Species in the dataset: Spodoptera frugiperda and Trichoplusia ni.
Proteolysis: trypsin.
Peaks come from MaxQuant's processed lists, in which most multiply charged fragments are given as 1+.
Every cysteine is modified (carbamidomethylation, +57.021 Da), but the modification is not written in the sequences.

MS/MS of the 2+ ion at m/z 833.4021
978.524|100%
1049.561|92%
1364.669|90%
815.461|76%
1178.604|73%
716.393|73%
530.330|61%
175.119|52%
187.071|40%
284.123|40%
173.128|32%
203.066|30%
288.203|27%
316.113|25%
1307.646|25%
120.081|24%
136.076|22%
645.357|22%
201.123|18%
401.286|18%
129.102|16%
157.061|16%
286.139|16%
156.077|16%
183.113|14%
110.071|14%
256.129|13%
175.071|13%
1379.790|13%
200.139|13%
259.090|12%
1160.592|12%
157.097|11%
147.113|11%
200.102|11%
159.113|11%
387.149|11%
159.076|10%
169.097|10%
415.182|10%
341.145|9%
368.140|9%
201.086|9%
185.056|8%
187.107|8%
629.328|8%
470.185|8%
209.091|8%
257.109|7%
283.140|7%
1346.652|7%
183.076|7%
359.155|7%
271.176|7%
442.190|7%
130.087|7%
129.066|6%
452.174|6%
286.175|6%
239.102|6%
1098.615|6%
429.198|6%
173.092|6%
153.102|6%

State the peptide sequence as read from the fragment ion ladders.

A precursor at m/z 833.4021 with charge 2+ means a neutral mass of 1664.790 Da.

y series, C-terminal residue first, counted from water plus a proton (19.018):
y1 175.119: +156.101 = R
y2 288.203: +113.084 = L/I
y3 401.286: +113.083 = L/I
y4 530.330: +129.044 = E
y5 645.357: +115.027 = D
y6 716.393: +71.036 = A
y7 815.461: +99.068 = V
y8 978.524: +163.063 = Y
y9 1049.561: +71.037 = A
y10 1178.604: +129.043 = E
y11 1307.646: +129.042 = E
y12 1364.669: +57.023 = G
The gap from the last y ion to the whole peptide (MH+) is 301.13, which corresponds to a gap (residues unknown)

b ions: N-terminus first, starting mass one proton (1.007):
b2 203.066: +202.059 = maybe A + M, or D + S; order not shown
b? 359.155: +156.089 = maybe R, or G + V; order not shown

Given the precursor mass, the b ion at 203.066 and the y ion at 1364.669 break bonds that are 99.07 apart: V

These singly charged ions give only part of the sequence: {202.059}VGEEAYVADELLR. Each L may be isoleucine.

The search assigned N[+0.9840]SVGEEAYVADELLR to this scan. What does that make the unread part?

202.059: N[+0.9840]S, 202.059 by calculation
Calculated mass 1664.789 Da; observed 1664.790 Da.

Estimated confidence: 98%
Annotated peaks:
m/z 175.119: y1
m/z 288.203: y2
m/z 401.286: y3
m/z 530.330: y4
m/z 645.357: y5
m/z 716.393: y6
m/z 815.461: y7
m/z 978.524: y8
m/z 1049.561: y9
m/z 1178.604: y10
m/z 1307.646: y11
m/z 1364.669: y12
m/z 203.066: b2
m/z 359.155: b4
m/z 271.176: y2-NH3
m/z 1160.592: y10-H2O
m/z 1346.652: y12-H2O
m/z 185.056: b2-H2O
m/z 284.123: b3-H2O
m/z 341.145: b4-H2O
m/z 470.185: b5-H2O
m/z 175.071: a2
m/z 129.102: internal-VG-CO
m/z 157.097: internal-VG
m/z 159.076: internal-GE-CO
m/z 159.113: internal-SV-CO
m/z 169.097: internal-SV-H2O
m/z 173.092: internal-EA-CO
m/z 183.076: internal-EA-H2O
m/z 187.071: internal-GE
m/z 187.107: internal-SV
m/z 201.086: internal-EA
m/z 259.090: internal-EE
m/z 286.139: internal-VGE
m/z 316.113: internal-GEE
m/z 387.149: internal-GEEA
m/z 415.182: internal-VGEE
m/z 429.198: internal-ADEL
m/z 136.076: immonium Y